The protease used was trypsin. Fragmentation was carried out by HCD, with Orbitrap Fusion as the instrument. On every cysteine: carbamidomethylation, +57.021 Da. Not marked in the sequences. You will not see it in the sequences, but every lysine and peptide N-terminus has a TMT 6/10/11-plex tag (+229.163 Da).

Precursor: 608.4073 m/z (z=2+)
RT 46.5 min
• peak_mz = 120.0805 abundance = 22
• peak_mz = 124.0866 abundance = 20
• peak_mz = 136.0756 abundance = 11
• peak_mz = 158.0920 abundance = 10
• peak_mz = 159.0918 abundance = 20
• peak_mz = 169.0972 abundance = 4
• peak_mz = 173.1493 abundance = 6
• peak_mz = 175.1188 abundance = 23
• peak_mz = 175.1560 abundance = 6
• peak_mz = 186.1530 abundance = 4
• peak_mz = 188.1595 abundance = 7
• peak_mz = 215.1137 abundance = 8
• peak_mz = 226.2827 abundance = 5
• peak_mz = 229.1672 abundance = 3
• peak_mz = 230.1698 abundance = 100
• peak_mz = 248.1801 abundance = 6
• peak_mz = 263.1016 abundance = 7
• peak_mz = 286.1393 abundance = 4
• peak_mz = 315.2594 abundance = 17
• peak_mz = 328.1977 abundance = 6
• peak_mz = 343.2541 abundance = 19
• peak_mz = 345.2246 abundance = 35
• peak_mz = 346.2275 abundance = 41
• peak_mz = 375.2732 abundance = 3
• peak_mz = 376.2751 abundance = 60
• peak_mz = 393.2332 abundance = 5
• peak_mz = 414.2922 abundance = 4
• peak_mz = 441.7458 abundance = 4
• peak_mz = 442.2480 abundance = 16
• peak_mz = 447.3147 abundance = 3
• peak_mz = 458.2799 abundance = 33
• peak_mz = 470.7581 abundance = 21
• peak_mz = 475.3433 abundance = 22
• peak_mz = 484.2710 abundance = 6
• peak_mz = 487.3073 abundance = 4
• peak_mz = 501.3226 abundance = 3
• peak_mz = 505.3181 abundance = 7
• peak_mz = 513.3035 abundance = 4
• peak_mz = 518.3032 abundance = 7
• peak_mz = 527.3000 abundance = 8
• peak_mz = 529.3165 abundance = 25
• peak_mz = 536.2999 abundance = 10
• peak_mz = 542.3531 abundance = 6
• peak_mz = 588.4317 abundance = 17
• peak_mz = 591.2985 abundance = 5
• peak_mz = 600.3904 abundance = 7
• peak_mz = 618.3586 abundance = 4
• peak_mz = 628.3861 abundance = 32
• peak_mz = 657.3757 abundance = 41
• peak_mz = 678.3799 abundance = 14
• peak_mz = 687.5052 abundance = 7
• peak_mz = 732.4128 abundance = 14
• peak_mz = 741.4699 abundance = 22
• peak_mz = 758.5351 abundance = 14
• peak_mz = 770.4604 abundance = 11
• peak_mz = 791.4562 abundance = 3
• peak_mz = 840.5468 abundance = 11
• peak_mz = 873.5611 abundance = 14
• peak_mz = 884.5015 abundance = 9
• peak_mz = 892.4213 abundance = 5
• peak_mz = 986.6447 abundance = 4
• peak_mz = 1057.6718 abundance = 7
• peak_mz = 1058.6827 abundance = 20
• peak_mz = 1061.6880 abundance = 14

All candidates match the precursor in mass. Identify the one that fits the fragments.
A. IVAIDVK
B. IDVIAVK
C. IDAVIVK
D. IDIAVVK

Answer C: IDAVIVK. Looking at matched b and y ions, we get 6 for A, 8 for B, 11 for C and 8 for D.

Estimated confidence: 0.99
Identified fragments:
  230.1698 whole tag
  286.1393 DAV internal
  315.2594 a1
  343.2541 b1
  376.2751 y1
  458.2799 b2
  475.3433 y2
  501.3226 a3
  529.3165 b3
  588.4317 y3
  600.3904 a4
  628.3861 b4
  741.4699 b5
  758.5351 y5
  840.5468 b6
  873.5611 y6